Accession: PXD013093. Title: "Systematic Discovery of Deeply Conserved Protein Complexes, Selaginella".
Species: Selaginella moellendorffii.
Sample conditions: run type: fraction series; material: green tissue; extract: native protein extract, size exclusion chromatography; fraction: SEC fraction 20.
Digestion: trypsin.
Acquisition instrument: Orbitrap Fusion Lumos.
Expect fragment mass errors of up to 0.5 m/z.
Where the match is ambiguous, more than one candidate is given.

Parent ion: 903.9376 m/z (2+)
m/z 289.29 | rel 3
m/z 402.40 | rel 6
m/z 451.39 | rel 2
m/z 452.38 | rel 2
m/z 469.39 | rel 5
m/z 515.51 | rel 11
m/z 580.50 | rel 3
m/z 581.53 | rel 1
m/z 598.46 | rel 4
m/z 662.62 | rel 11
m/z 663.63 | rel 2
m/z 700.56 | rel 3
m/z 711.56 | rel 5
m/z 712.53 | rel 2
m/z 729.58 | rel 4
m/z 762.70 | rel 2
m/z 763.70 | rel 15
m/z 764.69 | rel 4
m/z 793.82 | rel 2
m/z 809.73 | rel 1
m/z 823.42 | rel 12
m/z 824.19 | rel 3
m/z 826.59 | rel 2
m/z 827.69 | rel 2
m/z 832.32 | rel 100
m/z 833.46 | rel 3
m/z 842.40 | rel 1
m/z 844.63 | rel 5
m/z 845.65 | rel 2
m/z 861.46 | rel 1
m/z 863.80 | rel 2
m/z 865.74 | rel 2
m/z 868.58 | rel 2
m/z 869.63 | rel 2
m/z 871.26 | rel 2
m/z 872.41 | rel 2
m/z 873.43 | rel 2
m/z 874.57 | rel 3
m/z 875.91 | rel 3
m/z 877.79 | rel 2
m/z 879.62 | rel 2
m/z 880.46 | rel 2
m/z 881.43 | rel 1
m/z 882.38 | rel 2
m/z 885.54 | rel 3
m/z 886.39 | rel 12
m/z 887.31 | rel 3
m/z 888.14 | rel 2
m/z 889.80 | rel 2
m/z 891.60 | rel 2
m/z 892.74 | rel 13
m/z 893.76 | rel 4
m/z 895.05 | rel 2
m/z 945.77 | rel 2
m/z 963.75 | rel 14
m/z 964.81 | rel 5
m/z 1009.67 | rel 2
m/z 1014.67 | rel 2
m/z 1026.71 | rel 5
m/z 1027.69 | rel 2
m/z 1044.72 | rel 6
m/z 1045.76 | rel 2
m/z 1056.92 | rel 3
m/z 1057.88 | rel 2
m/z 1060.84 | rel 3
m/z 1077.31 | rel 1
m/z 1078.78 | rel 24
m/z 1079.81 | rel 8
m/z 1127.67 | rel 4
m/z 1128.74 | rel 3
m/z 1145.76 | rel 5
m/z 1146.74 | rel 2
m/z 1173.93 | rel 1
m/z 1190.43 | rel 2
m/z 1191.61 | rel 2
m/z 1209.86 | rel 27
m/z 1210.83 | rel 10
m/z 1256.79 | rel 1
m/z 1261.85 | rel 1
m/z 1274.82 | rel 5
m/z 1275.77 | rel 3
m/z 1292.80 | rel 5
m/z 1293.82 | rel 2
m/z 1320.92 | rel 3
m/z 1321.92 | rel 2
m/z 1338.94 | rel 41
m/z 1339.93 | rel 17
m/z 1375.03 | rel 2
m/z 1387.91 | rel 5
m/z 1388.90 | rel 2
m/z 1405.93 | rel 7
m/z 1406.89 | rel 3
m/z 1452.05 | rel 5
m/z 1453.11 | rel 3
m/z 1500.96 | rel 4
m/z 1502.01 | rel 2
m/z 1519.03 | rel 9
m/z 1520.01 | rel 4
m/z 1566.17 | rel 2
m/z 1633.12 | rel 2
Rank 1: GSPNIEMDAETFLINR
Reliability: 99%
Modified residues: none
Formula: C77H123N21O27S
Monoisotopic mass: 1805.8618 Da
Mass error: -0.6 ppm
Share of listed intensity explained: 77%
Bonds covered: 12 of 15
Fragment assignments:
m/z 289.29: y2
m/z 402.40: y3
m/z 452.38: b5-NH3
m/z 469.39: b5
m/z 515.51: y4
m/z 580.50: b6-H2O
m/z 598.46: b6
m/z 662.62: y5
m/z 663.63: y5 M+1
m/z 711.56: b7-H2O
m/z 729.58: b7
m/z 763.70: y6
m/z 764.69: y6 M+1
m/z 826.59: b8-H2O
m/z 827.69: b8-H2O M+1
m/z 832.32: y14^2
m/z 844.63: b8
m/z 845.65: b8 M+1
m/z 892.74: y7
m/z 893.76: y7 M+1
m/z 963.75: y8
m/z 964.81: y8 M+1
m/z 1026.71: b10-H2O
m/z 1044.72: b10
m/z 1045.76: b10 M+1
m/z 1060.84: y9-H2O
m/z 1078.78: y9
m/z 1079.81: y9 M+1
m/z 1127.67: b11-H2O
m/z 1145.76: b11
m/z 1146.74: b11 M+1
m/z 1209.86: y10
m/z 1210.83: y10 M+1
m/z 1274.82: b12-H2O
m/z 1292.80: b12
m/z 1293.82: b12 M+1
m/z 1320.92: y11-H2O
m/z 1338.94: y11
m/z 1339.93: y11 M+1
m/z 1387.91: b13-H2O
m/z 1405.93: b13
m/z 1406.89: b13 M+1
m/z 1452.05: y12
m/z 1453.11: y12 M+1
m/z 1500.96: b14-H2O
m/z 1519.03: b14
m/z 1520.01: b14 M+1